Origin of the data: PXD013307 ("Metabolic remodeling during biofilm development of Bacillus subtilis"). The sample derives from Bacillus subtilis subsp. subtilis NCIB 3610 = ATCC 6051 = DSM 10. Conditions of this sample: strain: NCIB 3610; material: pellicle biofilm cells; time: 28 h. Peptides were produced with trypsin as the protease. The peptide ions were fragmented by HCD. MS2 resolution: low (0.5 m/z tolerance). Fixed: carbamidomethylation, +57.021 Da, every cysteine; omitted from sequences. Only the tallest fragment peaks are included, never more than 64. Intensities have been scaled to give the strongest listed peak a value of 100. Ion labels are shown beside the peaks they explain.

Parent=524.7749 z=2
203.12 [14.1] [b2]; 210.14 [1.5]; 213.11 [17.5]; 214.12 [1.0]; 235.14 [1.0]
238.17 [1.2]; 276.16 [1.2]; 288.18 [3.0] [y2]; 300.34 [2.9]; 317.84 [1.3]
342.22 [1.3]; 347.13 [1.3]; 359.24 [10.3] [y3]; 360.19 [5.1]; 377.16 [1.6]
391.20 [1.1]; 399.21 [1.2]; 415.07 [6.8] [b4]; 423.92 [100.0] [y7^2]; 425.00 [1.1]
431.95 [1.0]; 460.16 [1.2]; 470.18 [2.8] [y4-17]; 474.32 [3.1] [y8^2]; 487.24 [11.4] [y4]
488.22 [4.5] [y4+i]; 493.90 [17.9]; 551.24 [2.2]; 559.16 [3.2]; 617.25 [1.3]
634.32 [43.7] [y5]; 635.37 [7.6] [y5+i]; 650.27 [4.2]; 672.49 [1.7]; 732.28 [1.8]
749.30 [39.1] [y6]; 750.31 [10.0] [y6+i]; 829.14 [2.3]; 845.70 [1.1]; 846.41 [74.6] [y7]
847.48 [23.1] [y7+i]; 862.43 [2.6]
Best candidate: TTPDFQAIR (prob. 99%)
Precursor error: +0.3 ppm
Share of listed intensity explained: 81%
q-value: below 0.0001
Protein: Aliphatic sulfonates import ATP-binding protein SsuB (ssuB, P97027)
Protein positions: 226-234
Residues the ladder does not order: I8-R9